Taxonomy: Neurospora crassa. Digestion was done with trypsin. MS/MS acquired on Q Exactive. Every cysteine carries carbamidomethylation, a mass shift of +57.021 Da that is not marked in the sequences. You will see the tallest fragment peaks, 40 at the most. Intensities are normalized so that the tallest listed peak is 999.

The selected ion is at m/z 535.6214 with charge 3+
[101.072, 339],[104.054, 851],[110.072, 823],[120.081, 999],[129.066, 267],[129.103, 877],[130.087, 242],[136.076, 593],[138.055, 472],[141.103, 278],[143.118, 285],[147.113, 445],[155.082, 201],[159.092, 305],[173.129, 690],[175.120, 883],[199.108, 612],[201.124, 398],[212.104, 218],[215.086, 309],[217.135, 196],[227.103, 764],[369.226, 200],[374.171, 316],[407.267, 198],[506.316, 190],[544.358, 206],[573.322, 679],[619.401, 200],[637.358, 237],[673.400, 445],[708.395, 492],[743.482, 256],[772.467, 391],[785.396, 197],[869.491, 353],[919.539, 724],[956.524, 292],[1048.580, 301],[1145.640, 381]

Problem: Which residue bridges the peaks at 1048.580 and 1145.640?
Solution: The step is 97.060; proline (P) has residue mass 97.053 and matches it.

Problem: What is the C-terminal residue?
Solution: The residue is arginine (R).

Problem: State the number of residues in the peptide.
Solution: Peptide length = 14 residues.

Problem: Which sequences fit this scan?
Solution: AGMTVPEFVEQLKR (99%)

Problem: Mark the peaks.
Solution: a2 at 101.072 | imm M at 104.054 | imm F at 120.081 | b2 at 129.066 | y1 at 175.120 | internal-PEF at 374.171 | y4 at 544.358 | y9++ at 573.322 | y5 at 673.400 | y6 at 772.467 | y7 at 919.539 | y8 at 1048.580 | y9 at 1145.640

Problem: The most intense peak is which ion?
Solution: The m/z 120.081 peak is imm F, meaning the immonium ion of phenylalanine.

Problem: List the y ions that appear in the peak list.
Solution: y1, y4, y5, y6, y7, y8 and y9.

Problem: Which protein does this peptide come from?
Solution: Translocation protein SEC62 (NCU06333, Q7SA98), residues 41 to 54.